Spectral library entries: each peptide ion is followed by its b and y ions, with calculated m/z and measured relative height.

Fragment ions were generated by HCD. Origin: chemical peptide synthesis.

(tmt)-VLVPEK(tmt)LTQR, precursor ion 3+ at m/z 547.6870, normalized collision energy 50
175.119 | 62 [y1]; 303.178 | 9 [y2]; 329.239 | 100 [b1]; 404.225 | 8 [y3]
437.787 | 2 [y5++]; 442.323 | 92 [b2]; 517.309 | 7 [y4]; 541.391 | 42 [b3]
550.835 | 6 [y7++]; 562.876 | 5 [b6++]; 767.486 | 4 [b5]; 874.567 | 3 [y5]
1003.610 | 2 [y6]; 1100.662 | 13 [y7]; 1199.731 | 2 [y8]; 1312.815 | 2 [y9]

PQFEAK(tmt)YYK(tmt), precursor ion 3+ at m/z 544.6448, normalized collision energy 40
226.119 | 100 [b2]; 373.187 | 9 [b3]; 376.276 | 65 [y1]; 465.766 | 1 [b6++]
502.230 | 3 [b4]; 530.334 | 32 [y4++]; 539.339 | 54 [y2]; 565.852 | 59 [y5++]
630.374 | 52 [y6++]; 702.402 | 54 [y3]; 703.908 | 79 [y7++]; 767.937 | 19 [y8++]
930.525 | 2 [b6]; 1059.660 | 3 [y4]; 1093.588 | 2 [b7]; 1130.697 | 3 [y5]
1259.740 | 1 [y6]

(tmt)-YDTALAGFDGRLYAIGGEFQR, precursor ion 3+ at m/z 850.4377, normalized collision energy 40
175.119 | 59 [y1]; 303.178 | 5 [y2]; 393.234 | 15 [b1]; 450.246 | 25 [y3]
508.260 | 48 [b2]; 579.289 | 2 [y4]; 609.308 | 25 [b3]; 636.310 | 12 [y5]
680.345 | 61 [b4]; 683.865 | 100 [y12++]; 693.331 | 40 [y6]; 698.857 | 9 [b11++]
741.378 | 5 [y13++]; 793.429 | 42 [b5]; 806.416 | 26 [y7]; 814.913 | 2 [y14++]
836.930 | 7 [b13++]; 843.423 | 5 [y15++]; 864.466 | 26 [b6]; 872.449 | 14 [b14++]
877.453 | 31 [y8]; 878.942 | 6 [y16++]; 921.488 | 22 [b7]; 928.991 | 4 [b15++]
935.484 | 6 [y17++]; 957.502 | 5 [b16++]; 971.003 | 6 [y18++]; 986.012 | 8 [b17++]
1021.526 | 26 [y19++]; 1040.516 | 38 [y9]; 1050.534 | 17 [b18++]; 1068.556 | 7 [b8]
1079.040 | 8 [y20++]; 1153.600 | 30 [y10]; 1183.583 | 21 [b9]; 1188.097 | 6 [b20++]
1240.605 | 3 [b10]; 1366.723 | 2 [y12]

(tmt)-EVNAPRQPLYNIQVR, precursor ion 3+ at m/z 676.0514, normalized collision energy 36
175.119 | 62 [y1]; 359.213 | 23 [b1]; 448.761 | 54 [b6++]; 458.281 | 15 [b2]
512.790 | 31 [b7++]; 572.324 | 38 [b3]; 617.859 | 31 [b9++]; 629.373 | 15 [y5]
643.361 | 69 [b4]; 692.396 | 15 [y11++]; 699.391 | 31 [b10++]; 727.915 | 8 [y12++]
756.412 | 100 [b11++]; 784.936 | 15 [y13++]; 792.436 | 31 [y6]; 812.954 | 31 [b12++]
834.471 | 38 [y14++]; 876.983 | 46 [b13++]; 905.520 | 15 [y7]; 926.518 | 23 [b14++]
1002.573 | 85 [y8]; 1130.632 | 31 [y9]